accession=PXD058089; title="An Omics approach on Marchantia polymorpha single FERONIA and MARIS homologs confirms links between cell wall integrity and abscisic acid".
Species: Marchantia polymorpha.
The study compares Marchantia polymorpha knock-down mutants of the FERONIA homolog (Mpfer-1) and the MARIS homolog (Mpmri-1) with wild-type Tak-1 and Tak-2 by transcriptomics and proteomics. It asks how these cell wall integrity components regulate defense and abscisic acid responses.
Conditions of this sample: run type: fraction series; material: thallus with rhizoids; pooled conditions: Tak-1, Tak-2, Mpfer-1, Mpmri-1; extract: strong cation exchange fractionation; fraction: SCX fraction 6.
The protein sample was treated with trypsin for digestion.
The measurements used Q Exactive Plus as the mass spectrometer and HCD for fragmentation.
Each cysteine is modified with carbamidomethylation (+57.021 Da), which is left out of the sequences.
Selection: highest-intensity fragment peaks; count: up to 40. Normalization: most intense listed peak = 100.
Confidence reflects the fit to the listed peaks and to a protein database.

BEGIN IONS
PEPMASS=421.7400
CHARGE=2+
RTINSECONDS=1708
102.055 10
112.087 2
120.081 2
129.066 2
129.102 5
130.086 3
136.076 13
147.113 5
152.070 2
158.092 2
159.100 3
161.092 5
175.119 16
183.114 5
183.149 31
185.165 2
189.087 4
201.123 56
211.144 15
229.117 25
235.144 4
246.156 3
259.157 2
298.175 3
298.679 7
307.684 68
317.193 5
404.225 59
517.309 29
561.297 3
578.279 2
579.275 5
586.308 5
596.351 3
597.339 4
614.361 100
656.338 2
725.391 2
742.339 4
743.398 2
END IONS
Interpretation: VEPLSAAR 99%
Formula: C36H63N11O12; Calculated monoisotopic mass: 841.4658 Da; Precursor mass error: -0.4 ppm; Source protein: tripeptidyl-peptidase II (AXG93_2415s1050, A0A176VXA7); Species: Marchantia polymorpha; Order not shown by the fragments: none
Assigned peaks: 102.055 immonium E, 112.087 immonium R-17, 158.092 y1-17, 175.119 y1, 183.149 int(PL-28), 201.123 a2, 211.144 int(PL), 229.117 b2, 246.156 y2, 259.157 y5^2, 298.175 a3, 298.679 y6-18^2, 307.684 y6^2, 317.193 y3, 404.225 y4, 517.309 y5, 596.351 y6-18, 597.339 y6-17, 614.361 y6, 725.391 y7-18, 743.398 y7